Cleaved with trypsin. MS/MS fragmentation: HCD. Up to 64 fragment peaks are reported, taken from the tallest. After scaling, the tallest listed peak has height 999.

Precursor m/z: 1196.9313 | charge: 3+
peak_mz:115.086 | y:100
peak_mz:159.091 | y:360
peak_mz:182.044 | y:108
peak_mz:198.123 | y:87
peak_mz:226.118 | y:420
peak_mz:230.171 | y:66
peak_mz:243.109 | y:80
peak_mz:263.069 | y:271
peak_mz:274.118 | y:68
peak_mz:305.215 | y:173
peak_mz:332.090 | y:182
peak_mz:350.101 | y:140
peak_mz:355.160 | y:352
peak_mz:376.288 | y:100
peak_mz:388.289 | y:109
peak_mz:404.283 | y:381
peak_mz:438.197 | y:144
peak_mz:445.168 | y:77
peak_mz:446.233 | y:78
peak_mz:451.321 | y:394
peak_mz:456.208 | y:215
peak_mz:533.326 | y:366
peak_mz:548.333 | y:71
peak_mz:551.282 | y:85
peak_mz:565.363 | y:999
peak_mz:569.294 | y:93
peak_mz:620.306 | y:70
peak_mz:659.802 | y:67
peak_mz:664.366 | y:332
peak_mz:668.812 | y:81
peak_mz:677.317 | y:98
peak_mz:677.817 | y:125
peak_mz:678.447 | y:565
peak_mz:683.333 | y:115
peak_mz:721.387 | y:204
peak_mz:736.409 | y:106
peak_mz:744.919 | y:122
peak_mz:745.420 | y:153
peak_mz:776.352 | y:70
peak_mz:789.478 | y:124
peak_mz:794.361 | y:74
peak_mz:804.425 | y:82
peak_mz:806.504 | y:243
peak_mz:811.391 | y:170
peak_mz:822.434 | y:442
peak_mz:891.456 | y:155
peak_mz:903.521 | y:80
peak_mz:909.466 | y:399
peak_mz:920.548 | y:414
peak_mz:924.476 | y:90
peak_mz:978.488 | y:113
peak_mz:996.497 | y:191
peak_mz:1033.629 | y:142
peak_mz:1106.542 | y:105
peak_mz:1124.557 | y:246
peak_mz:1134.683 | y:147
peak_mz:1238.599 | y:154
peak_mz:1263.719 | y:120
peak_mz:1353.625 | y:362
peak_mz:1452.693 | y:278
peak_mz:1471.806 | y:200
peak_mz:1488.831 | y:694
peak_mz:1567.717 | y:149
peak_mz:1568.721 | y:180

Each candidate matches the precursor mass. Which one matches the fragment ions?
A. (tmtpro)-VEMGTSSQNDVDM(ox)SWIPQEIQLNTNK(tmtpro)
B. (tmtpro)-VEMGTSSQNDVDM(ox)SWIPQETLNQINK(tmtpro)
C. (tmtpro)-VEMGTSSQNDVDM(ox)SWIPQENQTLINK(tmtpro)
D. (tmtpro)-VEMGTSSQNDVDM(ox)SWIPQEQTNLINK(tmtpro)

B. A count of matched b and y ions gives 18 for A, 22 for B, 19 for C and 19 for D.

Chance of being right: 99%
Marked peaks:
451.321 y1
565.363 y2
678.447 y3
806.504 y4
920.548 y5
1033.629 y6
1134.683 y7
1263.719 y8
1488.831 y10
744.919 y10(2+)
404.283 b1
533.326 b2
664.366 b3
721.387 b4
822.434 b5
909.466 b6
996.497 b7
1124.557 b8
1238.599 b9
1353.625 b10
1452.693 b11
1567.717 b12
548.333 y2-17
789.478 y4-17
903.521 y5-17
1471.806 y10-17
736.409 y10-17(2+)
804.425 b5-18
891.456 b6-18
978.488 b7-18
1106.542 b8-18
376.288 a1
198.123 internal-PQ-28
226.118 internal-PQ
243.109 internal-QN
263.069 internal-DM(ox)
274.118 internal-SW
332.090 internal-DM(ox)S-18
350.101 internal-DM(ox)S
355.160 internal-PQE
445.168 internal-SQND
456.208 internal-PQET
569.294 internal-PQETL
683.333 internal-PQETLN
159.091 W immonium
305.215 whole tag
745.420 y10(2+)+i
1568.721 b12+i